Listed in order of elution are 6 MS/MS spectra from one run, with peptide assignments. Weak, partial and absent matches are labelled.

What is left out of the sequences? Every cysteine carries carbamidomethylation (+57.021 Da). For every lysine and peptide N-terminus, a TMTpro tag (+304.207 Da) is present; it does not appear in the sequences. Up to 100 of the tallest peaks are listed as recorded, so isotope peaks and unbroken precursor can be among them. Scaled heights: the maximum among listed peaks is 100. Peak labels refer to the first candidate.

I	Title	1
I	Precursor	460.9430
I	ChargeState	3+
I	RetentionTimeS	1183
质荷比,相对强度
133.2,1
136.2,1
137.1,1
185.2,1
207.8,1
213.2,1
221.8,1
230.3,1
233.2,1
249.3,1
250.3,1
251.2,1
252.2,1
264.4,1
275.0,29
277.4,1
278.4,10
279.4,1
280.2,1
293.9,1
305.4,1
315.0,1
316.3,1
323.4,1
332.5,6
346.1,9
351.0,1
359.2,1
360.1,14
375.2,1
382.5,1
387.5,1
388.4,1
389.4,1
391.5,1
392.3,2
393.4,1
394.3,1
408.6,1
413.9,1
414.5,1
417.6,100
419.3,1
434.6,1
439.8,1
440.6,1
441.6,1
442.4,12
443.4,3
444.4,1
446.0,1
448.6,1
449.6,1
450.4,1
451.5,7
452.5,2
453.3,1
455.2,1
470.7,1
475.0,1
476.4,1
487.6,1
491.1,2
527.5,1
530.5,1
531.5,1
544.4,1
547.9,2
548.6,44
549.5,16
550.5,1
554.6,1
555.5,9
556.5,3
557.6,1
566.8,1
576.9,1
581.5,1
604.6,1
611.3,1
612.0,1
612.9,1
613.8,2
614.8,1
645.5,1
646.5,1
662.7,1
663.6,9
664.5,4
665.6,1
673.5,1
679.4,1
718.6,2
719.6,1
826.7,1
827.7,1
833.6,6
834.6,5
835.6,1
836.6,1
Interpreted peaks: y1 +K = 451.5 | y2 +P = 548.6 | b4-H2O = 718.6 | b4-H2O 2+ = 360.1 | y2 2+ or b2 2+ = 275.0 | y5 2+ or b5 2+ = 417.6 | y1 M+1 = 452.5 | y2 M+1 = 549.5
Candidate sequences:
1) GWSTPPK: 0.70

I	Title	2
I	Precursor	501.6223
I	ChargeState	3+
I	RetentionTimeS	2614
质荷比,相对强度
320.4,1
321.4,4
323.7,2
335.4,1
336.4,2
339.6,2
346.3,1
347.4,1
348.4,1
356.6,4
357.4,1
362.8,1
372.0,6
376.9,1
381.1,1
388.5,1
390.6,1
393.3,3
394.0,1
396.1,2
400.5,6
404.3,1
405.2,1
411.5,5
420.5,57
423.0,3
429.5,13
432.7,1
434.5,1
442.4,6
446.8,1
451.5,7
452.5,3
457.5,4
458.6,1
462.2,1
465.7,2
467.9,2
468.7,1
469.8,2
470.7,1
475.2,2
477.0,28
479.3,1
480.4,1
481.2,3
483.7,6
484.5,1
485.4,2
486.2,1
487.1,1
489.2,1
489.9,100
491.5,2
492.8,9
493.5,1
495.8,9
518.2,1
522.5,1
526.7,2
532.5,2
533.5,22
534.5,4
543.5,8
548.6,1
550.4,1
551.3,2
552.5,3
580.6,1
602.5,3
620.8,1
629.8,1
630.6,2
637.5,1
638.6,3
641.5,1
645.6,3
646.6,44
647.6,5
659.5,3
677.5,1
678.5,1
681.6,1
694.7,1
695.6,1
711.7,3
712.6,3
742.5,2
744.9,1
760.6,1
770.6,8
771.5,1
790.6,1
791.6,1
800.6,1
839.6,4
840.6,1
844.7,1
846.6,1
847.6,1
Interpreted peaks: y3 +PQR = 400.5 | y5 +TT = 602.5 | y6 +G = 659.5 | y8 2+ +PT = 429.5 | b2 +LD = 533.5 | b3 +I = 646.6 | y8-H2O 2+ = 420.5 | y9-H2O 2+ = 477.0 | b7-H2O 2+ = 492.8 | precursor-H2O 3+ = 495.8 | b2 M+1 = 534.5 | b3 M+1 = 647.6
Candidate sequences:
1) LDIPTGTTPQR: 0.95
Modified residues: only the fixed ones; Error: +1.7 ppm; Intensity explained: 43%; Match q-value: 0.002

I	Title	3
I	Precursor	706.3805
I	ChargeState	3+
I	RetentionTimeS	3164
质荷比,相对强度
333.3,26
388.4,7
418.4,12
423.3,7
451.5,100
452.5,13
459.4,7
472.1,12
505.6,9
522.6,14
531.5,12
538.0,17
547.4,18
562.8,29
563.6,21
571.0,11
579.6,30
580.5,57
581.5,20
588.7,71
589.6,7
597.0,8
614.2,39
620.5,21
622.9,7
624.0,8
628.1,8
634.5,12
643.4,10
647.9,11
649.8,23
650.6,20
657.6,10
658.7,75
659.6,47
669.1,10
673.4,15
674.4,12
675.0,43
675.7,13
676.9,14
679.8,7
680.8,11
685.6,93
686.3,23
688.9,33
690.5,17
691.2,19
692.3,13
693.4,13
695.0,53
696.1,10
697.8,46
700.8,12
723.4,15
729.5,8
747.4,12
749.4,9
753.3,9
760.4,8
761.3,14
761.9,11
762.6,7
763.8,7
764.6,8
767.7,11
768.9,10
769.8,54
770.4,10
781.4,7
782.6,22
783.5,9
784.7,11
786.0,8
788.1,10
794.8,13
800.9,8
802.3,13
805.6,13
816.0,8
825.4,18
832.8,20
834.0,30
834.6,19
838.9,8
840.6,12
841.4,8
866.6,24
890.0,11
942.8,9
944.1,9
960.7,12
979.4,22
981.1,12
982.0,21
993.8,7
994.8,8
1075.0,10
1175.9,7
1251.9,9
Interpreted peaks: y1 +K = 451.5 | y2 +E = 580.5 | y4 +AM = 782.6 | y6 2+ +TC = 522.6 | y8 2+ +QN = 643.4 | b1 +I = 418.4 | b2 +I = 531.5 | b6 = 960.7 | b7 2+ +N = 538.0 | b8 +T = 1175.9 | b8 2+ = 588.7 | b11 2+ +CAM = 769.8 | b12 2+ +E = 834.0 | y4-H2O = 764.6 | b4-H2O = 685.6 | b10-H2O 2+ = 695.0 | b6-H2O 2+ or y5 2+ = 472.1 | y7 2+ or b8-H2O 2+ = 579.6 | y5 or b6-H2O = 942.8 | precursor-H2O 3+ = 700.8 | y1 M+1 = 452.5 | y2 M+1 = 581.5 | y4 M+1 = 783.5
Candidate sequences:
1) IIATEQNTCAMEK: 0.99
Modified residues: only the fixed ones; Error: +2.0 ppm; Intensity explained: 37%; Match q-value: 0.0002

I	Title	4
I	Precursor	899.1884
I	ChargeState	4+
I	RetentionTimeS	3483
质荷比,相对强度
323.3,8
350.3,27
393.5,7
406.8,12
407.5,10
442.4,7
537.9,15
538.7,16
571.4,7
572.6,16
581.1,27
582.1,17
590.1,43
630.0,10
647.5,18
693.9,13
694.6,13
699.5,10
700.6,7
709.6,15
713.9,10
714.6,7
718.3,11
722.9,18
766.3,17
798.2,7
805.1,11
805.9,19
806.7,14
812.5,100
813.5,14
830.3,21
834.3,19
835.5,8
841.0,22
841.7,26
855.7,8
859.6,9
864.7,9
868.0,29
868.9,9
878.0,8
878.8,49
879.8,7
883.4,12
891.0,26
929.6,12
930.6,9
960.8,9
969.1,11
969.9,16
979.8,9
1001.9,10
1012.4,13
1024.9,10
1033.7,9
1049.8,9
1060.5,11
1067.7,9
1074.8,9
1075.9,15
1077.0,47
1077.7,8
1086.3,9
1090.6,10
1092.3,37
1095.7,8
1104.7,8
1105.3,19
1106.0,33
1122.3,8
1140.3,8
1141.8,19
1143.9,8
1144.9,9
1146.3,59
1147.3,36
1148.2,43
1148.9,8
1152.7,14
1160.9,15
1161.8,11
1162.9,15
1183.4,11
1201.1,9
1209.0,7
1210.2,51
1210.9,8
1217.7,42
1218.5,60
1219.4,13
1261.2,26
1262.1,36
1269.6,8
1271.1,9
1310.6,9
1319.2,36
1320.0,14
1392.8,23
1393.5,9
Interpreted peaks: y20 2+ = 1075.9 | y24 3+ = 841.0 | b1 +H = 442.4 | b2 +E = 571.4 | b3 +Q = 699.5 | b3 2+ = 350.3 | b4 +I = 812.5 | b4 2+ = 406.8 | b6 2+ +FD = 537.9 | b8 2+ +SP = 630.0 | b9 2+ +Q = 693.9 | b4 M+1 = 813.5
Candidate sequences:
1) HEQIFDSPQGPNFNGPHGPGNQSFSNPLNR: 0.95
Modified residues: only the fixed ones; Error: +2.5 ppm; Intensity explained: 14%; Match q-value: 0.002

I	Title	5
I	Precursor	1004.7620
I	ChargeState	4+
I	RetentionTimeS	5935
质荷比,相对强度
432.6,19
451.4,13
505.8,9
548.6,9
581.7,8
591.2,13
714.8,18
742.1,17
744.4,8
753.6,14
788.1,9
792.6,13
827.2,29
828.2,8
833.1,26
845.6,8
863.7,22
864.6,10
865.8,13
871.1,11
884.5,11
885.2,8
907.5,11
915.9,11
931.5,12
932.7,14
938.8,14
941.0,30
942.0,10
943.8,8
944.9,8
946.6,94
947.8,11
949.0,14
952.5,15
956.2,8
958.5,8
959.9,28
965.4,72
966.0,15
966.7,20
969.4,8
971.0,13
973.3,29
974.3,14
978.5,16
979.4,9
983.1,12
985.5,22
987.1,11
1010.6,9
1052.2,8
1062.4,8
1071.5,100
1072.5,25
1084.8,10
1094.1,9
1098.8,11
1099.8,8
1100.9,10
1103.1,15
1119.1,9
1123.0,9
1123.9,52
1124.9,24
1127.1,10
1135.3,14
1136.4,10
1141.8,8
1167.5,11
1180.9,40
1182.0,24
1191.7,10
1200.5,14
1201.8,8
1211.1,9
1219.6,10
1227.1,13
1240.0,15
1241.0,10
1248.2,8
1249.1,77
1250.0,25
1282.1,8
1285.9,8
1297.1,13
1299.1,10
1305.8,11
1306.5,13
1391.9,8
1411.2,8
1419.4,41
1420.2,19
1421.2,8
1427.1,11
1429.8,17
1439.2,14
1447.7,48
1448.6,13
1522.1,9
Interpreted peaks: y16 2+ = 1071.5 | y19 2+ +PEE = 1249.1 | y20 2+ +N = 1305.8 | y22 3+ +PE = 946.6 | y23 3+ +G = 965.4 | b5 = 792.6 | b6 +A = 863.7 | b7 +F = 1010.6 | b8 +L = 1123.9 | b9 +G = 1180.9 | b15 2+ = 938.8 | y16-H2O 2+ = 1062.4 | b6-H2O = 845.6 | b6 M+1 = 864.6 | b8 M+1 = 1124.9 | b9 M+1 = 1182.0
Candidate sequences:
1) NSSAQAFLGPENPEEPYLDGINYNCVAPGKR: 0.99
Modified residues: only the fixed ones; Error: +3.9 ppm; Intensity explained: 34%; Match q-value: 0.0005

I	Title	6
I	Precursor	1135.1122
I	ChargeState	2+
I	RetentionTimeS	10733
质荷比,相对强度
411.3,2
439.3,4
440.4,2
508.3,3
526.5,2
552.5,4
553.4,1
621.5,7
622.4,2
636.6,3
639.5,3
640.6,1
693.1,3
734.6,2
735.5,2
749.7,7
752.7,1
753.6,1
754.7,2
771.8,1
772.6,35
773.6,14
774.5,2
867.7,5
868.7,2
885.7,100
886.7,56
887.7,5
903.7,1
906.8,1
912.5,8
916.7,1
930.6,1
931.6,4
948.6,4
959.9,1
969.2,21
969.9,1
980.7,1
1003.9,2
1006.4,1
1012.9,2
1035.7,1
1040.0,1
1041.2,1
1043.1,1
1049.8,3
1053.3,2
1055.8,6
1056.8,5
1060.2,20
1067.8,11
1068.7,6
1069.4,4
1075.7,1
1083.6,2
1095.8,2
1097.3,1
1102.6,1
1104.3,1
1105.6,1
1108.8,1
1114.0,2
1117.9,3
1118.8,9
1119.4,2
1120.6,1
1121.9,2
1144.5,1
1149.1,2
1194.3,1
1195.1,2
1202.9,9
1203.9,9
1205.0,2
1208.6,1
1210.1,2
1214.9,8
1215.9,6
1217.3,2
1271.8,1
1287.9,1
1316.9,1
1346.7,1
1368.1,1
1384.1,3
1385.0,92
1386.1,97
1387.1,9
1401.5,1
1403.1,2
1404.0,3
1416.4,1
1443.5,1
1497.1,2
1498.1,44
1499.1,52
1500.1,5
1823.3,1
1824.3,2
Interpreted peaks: y7 = 772.6 | y8 +I = 885.7 | y10 +GI = 1055.8 | y11 +F = 1202.9 | b8 = 1067.8 | b9 +F = 1214.9 | b11 +GI = 1385.0 | b12 +I = 1498.1 | b8-H2O = 1049.8 | a3 = 552.5 | y7 M+1 = 773.6 | y8 M+1 = 886.7 | b8 M+1 = 1068.7 | b9 M+1 = 1215.9 | b11 M+1 = 1386.1
Candidate sequences:
1) SSTDTASIFGIIPDIISLD: 0.90
Modified residues: only the fixed ones; Error: +1.6 ppm; Intensity explained: 63%; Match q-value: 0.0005

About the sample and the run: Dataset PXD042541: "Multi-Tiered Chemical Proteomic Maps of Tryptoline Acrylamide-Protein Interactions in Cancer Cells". Sampled organism(s): Homo sapiens. The study maps protein targets of stereochemically defined, alkyne-tagged tryptoline acrylamide electrophiles (stereoprobes) in human cancer cells. It combines protein-directed and cysteine-directed activity-based protein profiling of compound-treated cells. Each run appears to combine several compound treatments in one multiplexed sample. Experimental condition: strain: Ramos; material: cells. Peptides were generated by digestion with trypsin. Fragmentation by CID. Fragment m/z values are accurate only to about 0.5.